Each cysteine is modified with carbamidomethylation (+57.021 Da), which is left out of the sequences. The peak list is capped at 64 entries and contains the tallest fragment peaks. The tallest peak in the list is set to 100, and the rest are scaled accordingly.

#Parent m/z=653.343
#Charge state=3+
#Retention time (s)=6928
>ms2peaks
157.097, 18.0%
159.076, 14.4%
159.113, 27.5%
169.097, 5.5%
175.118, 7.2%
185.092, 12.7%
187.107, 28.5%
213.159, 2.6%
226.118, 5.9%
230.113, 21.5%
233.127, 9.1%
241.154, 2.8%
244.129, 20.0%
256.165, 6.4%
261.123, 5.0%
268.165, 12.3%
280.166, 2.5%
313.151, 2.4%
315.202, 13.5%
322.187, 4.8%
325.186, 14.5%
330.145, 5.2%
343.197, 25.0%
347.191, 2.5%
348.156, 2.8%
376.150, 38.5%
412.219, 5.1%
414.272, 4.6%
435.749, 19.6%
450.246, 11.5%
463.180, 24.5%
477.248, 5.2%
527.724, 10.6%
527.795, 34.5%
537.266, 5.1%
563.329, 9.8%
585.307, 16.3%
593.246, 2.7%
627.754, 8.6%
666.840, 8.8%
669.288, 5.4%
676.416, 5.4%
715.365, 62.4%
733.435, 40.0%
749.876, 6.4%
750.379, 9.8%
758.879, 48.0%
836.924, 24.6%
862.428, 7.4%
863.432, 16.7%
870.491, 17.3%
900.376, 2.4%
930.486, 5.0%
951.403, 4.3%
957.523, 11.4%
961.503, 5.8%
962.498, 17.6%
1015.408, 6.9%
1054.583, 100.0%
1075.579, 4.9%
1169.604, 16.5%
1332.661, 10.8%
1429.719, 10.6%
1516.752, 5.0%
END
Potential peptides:
* VSVGVSPYDPSHGLIQFR 99%
Mods: none
Formula: C89H136N24O26
Calculated monoisotopic mass: 1957.0058 Da
Share of listed intensity explained: 82%
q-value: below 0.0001
Protein: Translation initiation factor IF-1 (infA, A0A1Z3NAV5)
Position in protein: 53-70
Observed mass: 1957.007 Da
Stretches of unproven order: V1-S2
Ions assigned: 157.097 is internal-VG, 159.113 is a(2)+, 169.097 is b(2)-H2O+, 175.118 is y(1)+, 185.092 is internal-SP, 187.107 is b(2)+, 226.118 is internal-SVG-H2O, 233.127 is internal-PY-CO, 244.129 is internal-SVG, 256.165 is internal-VGV, 261.123 is internal-PY, 268.165 is b(3)-H2O+, 315.202 is a(4)+, 322.187 is y(2)+, 325.186 is b(4)-H2O+, 330.145 is internal-SPY-H2O, 343.197 is b(4)+, 348.156 is internal-SPY, 376.150 is internal-PYD, 435.749 is y(7)++, 450.246 is y(3)+, 463.180 is internal-SPYD, 527.795 is y(9)++, 563.329 is y(4)+, 585.307 is y(10)++, 666.840 is y(11)++, 676.416 is y(5)+, 715.365 is y(12)++, 733.435 is y(6)+, 749.876 is y(13)-H2O++, 750.379 is y(13)-H2O++ isotope, 758.879 is y(13)++, 836.924 is y(15)++, 870.491 is y(7)+, 957.523 is y(8)+, 1054.583 is y(9)+, 1169.604 is y(10)+, 1332.661 is y(11)+, 1429.719 is y(12)+, 1516.752 is y(13)+

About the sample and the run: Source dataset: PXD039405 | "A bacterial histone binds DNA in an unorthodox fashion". Experimental condition: organism: Bdellovibrio bacteriovorus; material: cells; extract: whole cell extract; method: Q Exactive, HCD, 120 min gradient. Proteolysis: trypsin. Fragmentation was carried out by HCD.